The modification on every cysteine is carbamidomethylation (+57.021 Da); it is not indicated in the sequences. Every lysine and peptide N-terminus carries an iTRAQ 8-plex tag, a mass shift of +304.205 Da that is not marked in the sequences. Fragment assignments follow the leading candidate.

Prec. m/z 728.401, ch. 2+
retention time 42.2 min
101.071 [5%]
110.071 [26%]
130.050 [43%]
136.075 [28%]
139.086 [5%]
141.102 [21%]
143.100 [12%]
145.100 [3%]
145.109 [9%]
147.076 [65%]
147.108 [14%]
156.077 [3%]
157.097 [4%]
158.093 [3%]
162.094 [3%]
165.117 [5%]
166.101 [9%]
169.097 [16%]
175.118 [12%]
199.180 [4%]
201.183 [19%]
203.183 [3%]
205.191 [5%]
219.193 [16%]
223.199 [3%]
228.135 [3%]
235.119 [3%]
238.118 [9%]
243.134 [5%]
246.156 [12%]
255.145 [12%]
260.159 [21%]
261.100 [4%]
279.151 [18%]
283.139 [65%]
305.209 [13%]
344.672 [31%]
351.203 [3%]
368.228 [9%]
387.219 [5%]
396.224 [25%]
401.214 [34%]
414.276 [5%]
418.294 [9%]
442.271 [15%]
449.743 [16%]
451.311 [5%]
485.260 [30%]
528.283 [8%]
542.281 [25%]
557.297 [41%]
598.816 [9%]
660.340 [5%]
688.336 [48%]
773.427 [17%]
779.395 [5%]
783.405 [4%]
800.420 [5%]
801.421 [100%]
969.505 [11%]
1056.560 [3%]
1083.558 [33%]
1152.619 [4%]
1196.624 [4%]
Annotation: 147.08 is y1 +Q, 260.16 is y2 +L, 442.27 is b1 +H, 557.30 is b2 +D, 688.34 is b3 +M, 801.42 is b4 +L, 449.74 is b5²⁺ +P, 969.51 is b6 +A, 485.26 is b6²⁺, 1083.56 is b7 +N, 542.28 is b7²⁺, 1196.62 is b8 +L, 598.82 is b8²⁺, 130.05 is y1-NH3, 243.13 is y2-NH3, 783.41 is b4-H2O, 414.28 is a1, 660.34 is a3, 773.43 is a4, 141.10 is int(PA-CO), 169.10 is int(PA), 228.14 is int(NL), 283.14 is int(PAN), 396.22 is int(LPAN), 101.07 is imm. Q, 110.07 is imm. H, 305.21 is intact tag
Sequence: HDMLPANLLQ
Certainty: 0.99
Chemical formula: C57[13C]7H106N17[15N]O18S
Matched intensity: 66%
Bonds covered: 9 of 9
Species: Ctenopharyngodon idella
Order not shown by the fragments: none

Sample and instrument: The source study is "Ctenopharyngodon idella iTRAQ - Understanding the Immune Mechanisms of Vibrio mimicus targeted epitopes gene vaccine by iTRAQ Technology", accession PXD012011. The sample under study is from Ctenopharyngodon idella. Digestion: trypsin. The instrument in this experiment was Q Exactive.